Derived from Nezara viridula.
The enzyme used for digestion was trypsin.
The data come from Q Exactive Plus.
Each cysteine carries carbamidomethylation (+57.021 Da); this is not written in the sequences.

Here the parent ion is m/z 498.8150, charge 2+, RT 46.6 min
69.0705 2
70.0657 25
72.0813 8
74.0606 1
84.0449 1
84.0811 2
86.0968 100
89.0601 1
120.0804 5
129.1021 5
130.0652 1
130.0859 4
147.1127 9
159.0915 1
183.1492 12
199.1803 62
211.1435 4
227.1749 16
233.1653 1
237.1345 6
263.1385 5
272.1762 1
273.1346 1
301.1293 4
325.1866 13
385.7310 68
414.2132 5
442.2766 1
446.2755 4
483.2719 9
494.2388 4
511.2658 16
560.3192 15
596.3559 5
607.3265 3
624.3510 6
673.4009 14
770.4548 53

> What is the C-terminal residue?
It is lysine (K).

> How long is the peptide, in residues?
Length: 8 residues.

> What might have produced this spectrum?
ILPLNWIK (0.99)

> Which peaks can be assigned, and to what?
86.0968 is imm. L/I | 385.7310 is y6++ | 199.1803 is a2 | 770.4548 is y6 | 70.0657 is imm. P | 227.1749 is b2 | 511.2658 is int. PLNW | 560.3192 is y4 | 673.4009 is y5 | 325.1866 is int. PLN | 183.1492 is int. LP-CO | 147.1127 is y1 | 624.3510 is int. PLNWI | 129.1021 is y1-H2O | 414.2132 is int. LNW | 211.1435 is int. LP | 301.1293 is int. NW | 130.0859 is y1-NH3 | 446.2755 is y3 | 84.0811 is imm. K-NH3 | 273.1346 is int. NW-CO | 159.0915 is imm. W | 442.2766 is y7++